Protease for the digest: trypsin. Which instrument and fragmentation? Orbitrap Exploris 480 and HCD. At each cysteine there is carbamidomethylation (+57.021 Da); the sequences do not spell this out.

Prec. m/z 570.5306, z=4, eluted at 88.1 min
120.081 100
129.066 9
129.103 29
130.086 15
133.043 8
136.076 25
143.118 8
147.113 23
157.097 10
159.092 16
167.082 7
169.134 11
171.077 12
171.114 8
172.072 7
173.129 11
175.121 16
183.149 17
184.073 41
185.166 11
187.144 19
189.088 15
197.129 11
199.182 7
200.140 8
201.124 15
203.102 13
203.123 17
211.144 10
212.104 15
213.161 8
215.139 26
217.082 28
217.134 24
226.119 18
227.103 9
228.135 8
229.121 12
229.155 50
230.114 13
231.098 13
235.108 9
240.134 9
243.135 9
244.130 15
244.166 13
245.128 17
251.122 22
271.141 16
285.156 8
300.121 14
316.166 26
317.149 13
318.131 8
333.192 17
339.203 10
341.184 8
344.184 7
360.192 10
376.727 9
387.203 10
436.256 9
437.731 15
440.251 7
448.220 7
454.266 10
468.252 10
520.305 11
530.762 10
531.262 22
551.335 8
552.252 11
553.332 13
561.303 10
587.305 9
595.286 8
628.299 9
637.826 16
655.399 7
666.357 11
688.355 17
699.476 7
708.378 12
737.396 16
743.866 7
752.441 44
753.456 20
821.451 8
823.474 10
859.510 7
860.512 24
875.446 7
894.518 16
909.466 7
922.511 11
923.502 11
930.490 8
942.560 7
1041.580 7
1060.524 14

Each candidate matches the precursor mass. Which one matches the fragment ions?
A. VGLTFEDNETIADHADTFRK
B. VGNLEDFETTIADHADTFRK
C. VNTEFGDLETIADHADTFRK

Result: B, VGNLEDFETTIADHADTFRK. Ion types: b and y; matched: 10 for A, 13 for B and 9 for C.

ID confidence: 99%
Fragment assignments:
F immonium	120.081
a2	129.103
y1-NH3	130.086
y1	147.113
b2	157.097
y3-NH3++	217.134
b3	271.141
int GNL	285.156
y6-H2O++	360.192
y7++	437.731
y9++	530.762
y4	551.335
y10++	587.305
b6	628.299
y11++	637.826
y5	666.357
y12++	688.355
y6	737.396
y13-H2O++	743.866
y9	1060.524